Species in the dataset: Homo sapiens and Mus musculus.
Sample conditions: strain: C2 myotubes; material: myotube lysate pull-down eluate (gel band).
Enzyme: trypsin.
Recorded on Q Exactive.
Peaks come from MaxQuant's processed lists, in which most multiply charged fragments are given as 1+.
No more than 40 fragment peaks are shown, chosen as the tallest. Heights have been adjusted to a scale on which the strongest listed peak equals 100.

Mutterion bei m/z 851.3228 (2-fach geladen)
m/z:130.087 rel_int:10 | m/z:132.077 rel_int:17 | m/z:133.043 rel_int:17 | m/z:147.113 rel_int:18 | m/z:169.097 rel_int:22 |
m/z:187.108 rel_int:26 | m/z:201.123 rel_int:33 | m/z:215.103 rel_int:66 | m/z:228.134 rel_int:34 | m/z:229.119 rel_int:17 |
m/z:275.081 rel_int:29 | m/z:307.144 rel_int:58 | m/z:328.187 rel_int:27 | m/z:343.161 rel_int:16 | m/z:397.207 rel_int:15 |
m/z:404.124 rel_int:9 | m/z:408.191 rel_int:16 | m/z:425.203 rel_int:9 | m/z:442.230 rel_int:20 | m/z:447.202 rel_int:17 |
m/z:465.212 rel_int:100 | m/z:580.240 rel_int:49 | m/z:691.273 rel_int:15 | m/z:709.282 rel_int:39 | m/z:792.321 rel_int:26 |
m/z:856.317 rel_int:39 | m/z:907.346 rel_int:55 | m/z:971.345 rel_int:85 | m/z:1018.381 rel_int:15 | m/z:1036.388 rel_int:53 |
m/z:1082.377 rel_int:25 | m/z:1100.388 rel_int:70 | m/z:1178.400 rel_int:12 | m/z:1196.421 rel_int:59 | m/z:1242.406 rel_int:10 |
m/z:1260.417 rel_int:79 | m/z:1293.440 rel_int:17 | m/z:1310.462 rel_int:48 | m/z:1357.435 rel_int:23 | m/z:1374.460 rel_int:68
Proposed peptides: {"VDINC[Carbamidomethyl]EDM[Oxidation]EDGTC[Carbamidomethyl]K": "99%"}
Modified residues: carbamidomethylation on C5, oxidation on M8 and carbamidomethylation on C13 | Mass error: -1.0 ppm | Share of listed intensity explained: 93% | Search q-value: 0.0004 | Measured neutral mass: 1700.631 Da | Order taken from the database: V1-D2
What each peak is: 147.113 = y1; 307.144 = y2; 408.191 = y3; 465.212 = y4; 580.240 = y5; 709.282 = y6; 856.317 = y7; 971.345 = y8; 1100.388 = y9; 1260.417 = y10; 1374.460 = y11; 215.103 = b2; 328.187 = b3; 442.230 = b4; 130.087 = y1-NH3; 447.202 = y4-H2O; 691.273 = y6-H2O; 792.321 = y7-CH4SO; 907.346 = y8-CH4SO; 1036.388 = y9-CH4SO; 1082.377 = y9-H2O; 1196.421 = y10-CH4SO; 1242.406 = y10-H2O; 1310.462 = y11-CH4SO; 1357.435 = y11-NH3; 425.203 = b4-NH3; 187.108 = a2; 201.123 = int(DI-CO); 228.134 = int(IN); 229.119 = int(DI); 275.081 = int(NC[Carbamidomethyl]); 343.161 = int(DIN); 404.124 = int(NC[Carbamidomethyl]E); 133.043 = C(cam) immonium